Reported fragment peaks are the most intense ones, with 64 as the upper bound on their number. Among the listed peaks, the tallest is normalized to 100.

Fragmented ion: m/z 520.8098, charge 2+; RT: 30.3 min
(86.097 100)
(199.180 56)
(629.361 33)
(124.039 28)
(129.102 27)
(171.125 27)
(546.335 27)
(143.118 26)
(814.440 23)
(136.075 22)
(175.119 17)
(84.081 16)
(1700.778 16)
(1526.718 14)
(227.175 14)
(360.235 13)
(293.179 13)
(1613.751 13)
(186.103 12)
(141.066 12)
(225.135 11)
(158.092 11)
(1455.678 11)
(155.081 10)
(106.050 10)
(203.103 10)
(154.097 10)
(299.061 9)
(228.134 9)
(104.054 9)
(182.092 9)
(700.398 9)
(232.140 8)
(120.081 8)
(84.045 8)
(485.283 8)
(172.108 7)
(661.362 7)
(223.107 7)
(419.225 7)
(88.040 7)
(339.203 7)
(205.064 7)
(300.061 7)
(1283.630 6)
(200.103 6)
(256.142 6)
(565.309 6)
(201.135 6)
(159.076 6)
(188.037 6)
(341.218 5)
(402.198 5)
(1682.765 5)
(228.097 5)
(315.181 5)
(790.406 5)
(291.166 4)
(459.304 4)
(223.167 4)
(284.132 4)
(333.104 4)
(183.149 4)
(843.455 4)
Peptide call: IINAPLQGSK (confidence 99%)
Chemical formula: C46H81N13O14 | Bonds covered: 5 of 9 | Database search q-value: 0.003 | Source protein: Uncharacterized protein (LOC112291799, A0A2K1JIX3) | Protein positions: 54-63 | Measured neutral mass: 1039.605 Da | Cleavage: one end was not made by the enzyme
Peak annotations: 86.097 is imm(L/I); 199.180 is a2; 629.361 is y6; 129.102 is y1-H2O; 814.440 is y8; 84.081 is imm(K-NH3); 227.175 is b2; 700.398 is y7; 84.045 is imm(Q-NH3); 419.225 is y4; 339.203 is internal PLQ; 341.218 is b3; 402.198 is y4-NH3; 315.181 is y6 2+; 291.166 is y3

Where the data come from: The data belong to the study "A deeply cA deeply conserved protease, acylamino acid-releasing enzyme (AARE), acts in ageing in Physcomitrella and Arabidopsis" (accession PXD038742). Conditions of this sample: organism: Physcomitrella patens. Protein cleavage by trypsin. For these measurements the instrument was Q Exactive.